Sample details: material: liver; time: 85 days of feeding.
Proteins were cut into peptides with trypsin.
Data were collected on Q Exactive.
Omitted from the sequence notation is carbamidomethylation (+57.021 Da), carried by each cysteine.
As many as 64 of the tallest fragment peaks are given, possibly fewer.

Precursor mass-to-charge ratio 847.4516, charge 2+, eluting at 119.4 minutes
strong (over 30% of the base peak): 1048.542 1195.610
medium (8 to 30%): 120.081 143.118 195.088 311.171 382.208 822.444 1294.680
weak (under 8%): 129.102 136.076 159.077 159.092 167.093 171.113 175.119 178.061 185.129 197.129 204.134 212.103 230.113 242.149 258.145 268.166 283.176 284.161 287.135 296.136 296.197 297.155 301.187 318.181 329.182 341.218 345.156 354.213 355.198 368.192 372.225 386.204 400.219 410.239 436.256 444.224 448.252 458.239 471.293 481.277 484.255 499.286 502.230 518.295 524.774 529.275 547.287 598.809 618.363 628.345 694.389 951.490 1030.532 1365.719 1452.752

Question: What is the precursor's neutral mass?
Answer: By the relation M = (m/z − 1.00728) × 2, M is 1692.889 Da.

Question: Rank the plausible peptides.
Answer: GLASAVFPEGAFVSVSR
ID confidence: firm, 99%

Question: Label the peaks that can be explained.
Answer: 175.119 y1 +R; 448.252 y4 +SVS; 694.389 y6 +FV; 822.444 y8 +GA; 951.490 y9 +E; 1048.542 y10 +P; 524.774 y10^2; 1195.610 y11 +F; 1294.680 y12 +V; 1365.719 y13 +A; 1452.752 y14 +S; 171.113 b2 +GL; 242.149 b3 +A; 329.182 b4 +S; 400.219 b5 +A; 499.286 b6 +V; 1030.532 y10-H2O; 311.171 b4-H2O; 382.208 b5-H2O; 481.277 b6-H2O; 628.345 b7-H2O; 143.118 a2; 301.187 a4; 372.225 a5; 471.293 a6; 159.077 internal AS; 185.129 internal LA; 212.103 internal ASA-H2O; 230.113 internal ASA; 258.145 internal SAV; 318.181 internal AVF; 502.230 internal PEGAF; 120.081 imm. F

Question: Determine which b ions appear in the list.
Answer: b2, b3, b4, b5 and b6.

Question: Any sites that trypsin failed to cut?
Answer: Count: 0.

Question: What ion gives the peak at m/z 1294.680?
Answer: Identity of m/z 1294.680: y12 - the last 12 residues (VFPEGAFVSVSR), charge 1+.